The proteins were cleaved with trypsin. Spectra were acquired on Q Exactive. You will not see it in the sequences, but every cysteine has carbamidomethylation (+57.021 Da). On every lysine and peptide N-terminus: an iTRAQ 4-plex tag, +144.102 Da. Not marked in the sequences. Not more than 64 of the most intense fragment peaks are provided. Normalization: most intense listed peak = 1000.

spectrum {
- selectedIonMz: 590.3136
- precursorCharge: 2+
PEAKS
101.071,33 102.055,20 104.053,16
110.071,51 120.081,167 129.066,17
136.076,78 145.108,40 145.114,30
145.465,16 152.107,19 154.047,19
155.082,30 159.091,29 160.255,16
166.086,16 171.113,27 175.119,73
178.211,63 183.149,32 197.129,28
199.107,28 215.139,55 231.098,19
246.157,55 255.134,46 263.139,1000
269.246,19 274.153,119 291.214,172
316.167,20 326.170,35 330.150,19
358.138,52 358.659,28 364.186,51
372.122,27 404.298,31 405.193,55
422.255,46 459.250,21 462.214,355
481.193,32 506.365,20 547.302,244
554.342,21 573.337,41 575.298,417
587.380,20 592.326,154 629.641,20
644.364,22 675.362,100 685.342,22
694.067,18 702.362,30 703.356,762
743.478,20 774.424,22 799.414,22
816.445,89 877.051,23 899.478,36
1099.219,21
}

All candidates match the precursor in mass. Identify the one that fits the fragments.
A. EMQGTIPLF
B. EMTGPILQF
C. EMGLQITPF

C: EMGLQITPF.

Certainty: firm, 99%
Peak assignments: 166.086 y1, 263.139 y2, 364.186 y3, 274.153 b1, 405.193 b2, 462.214 b3, 575.298 b4, 703.356 b5, 816.445 b6, 685.342 b5-18, 799.414 b6-17, 899.478 b7-18, 246.157 a1, 547.302 a4, 675.362 a5, 171.113 int(GL), 197.129 int(IT-18), 199.107 int(TP), 215.139 int(IT), 101.071 immonium Q, 102.055 immonium E, 104.053 immonium M, 120.081 immonium F, 145.108 cleaved tag